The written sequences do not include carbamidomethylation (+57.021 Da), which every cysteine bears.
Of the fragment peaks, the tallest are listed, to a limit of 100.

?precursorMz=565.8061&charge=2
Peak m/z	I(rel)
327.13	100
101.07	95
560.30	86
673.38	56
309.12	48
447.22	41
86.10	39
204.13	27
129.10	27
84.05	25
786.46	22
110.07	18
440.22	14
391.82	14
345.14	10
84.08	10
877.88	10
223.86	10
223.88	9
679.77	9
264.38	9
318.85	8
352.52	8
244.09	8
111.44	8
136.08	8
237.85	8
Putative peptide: ESQLILNEGK (confidence 99%)
Elemental formula: C48H83N13O18
Theoretical neutral mass: 1129.5979 Da
Matched intensity: 76%
Cleavages seen: 5 of 9
Protein's organism: Nitrososphaera viennensis
Fragment matches:
204.13	y2
447.22	y4
560.30	y5
673.38	y6
786.46	y7
345.14	b3
129.10	y1-H2O
327.13	b3-H2O
440.22	b4-H2O
84.05	immonium E-H2O
84.08	immonium K-NH3
86.10	immonium L/I
101.07	immonium Q

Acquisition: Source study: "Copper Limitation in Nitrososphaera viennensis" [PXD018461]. Derived from Nitrososphaera viennensis EN76. Recorded for this sample: strain: EN76; material: cells; treatment: copper limitation (TETA chelator); time: 13 days; extract: TRIzol protein extract. The sample was digested using trypsin. Instrument = Q Exactive Plus. The software merged each recognised isotope cluster into one peak at charge 1.